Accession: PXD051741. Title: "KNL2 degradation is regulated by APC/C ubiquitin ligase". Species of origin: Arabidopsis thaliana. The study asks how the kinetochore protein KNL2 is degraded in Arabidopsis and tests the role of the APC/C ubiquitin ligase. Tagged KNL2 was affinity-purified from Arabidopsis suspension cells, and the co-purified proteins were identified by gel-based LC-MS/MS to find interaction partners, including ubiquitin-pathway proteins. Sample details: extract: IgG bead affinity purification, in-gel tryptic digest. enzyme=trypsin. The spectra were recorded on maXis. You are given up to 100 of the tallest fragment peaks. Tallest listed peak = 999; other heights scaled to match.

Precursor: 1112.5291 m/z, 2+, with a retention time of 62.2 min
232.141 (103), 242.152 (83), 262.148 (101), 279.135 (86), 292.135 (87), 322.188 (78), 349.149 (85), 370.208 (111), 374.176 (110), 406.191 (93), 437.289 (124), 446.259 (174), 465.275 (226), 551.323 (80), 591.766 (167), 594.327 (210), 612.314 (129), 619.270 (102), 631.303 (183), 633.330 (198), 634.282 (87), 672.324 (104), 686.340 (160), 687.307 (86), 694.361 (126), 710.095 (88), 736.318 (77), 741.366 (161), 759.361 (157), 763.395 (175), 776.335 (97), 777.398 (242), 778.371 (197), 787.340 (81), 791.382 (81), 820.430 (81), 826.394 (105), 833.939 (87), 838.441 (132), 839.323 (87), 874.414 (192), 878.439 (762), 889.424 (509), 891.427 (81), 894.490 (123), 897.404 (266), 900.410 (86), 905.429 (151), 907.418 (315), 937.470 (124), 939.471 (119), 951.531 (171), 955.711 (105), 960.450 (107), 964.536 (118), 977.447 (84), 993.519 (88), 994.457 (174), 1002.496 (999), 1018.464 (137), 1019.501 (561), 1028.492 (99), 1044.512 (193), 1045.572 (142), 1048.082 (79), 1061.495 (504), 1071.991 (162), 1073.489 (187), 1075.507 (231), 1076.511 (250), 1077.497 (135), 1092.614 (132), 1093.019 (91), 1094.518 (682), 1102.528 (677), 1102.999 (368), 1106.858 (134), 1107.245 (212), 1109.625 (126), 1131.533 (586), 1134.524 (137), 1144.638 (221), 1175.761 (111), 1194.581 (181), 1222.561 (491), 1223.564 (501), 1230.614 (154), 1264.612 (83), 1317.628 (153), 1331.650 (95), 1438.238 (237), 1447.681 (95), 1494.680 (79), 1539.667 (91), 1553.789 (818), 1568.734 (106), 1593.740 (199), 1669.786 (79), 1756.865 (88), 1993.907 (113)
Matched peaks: 1002.496 (y(10)) | 1131.533 (y(11)) | 1019.501 (y(19)^2) | 889.424 (b(8)-H2O) | 1223.564 (b(11)+i) | 1222.561 (b(11)) | 907.418 (b(8)) | 1076.511 (b(10)-H2O+i) | 1075.507 (b(10)-H2O) | 1593.740 (y(15)) | 633.330 (y(6)) | 778.371 (b(7)) | 631.303 (b(6)) | 994.457 (b(9)) | 1230.614 (y(12)) | 1317.628 (y(13)) | 905.429 (y(9)) | 232.141 (y(2))
What it could be:
1. DAPSFLFESVEPGSQSSNIGR, 0.99
Elemental formula: C96H146N26O35
Monoisotopic mass: 2223.0444 Da
Bond coverage: 10 of 20
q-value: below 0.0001
Observed mass: 2223.044 Da